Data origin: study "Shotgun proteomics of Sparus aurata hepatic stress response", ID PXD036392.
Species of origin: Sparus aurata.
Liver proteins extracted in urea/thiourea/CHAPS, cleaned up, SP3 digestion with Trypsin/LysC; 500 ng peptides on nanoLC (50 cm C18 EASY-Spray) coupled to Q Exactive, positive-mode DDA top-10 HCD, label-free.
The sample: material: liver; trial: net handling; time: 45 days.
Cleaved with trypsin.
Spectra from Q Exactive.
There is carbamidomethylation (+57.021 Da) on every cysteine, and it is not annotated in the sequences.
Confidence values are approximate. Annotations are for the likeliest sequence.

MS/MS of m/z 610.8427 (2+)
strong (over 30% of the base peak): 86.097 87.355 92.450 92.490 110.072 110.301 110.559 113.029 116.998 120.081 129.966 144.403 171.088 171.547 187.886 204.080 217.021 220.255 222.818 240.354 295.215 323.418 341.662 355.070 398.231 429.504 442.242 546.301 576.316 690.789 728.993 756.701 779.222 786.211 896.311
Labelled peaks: 546.30 = b5, 576.32 = y5
Ranking:
1) VVM[Oxidation]VTVSSARR 0.60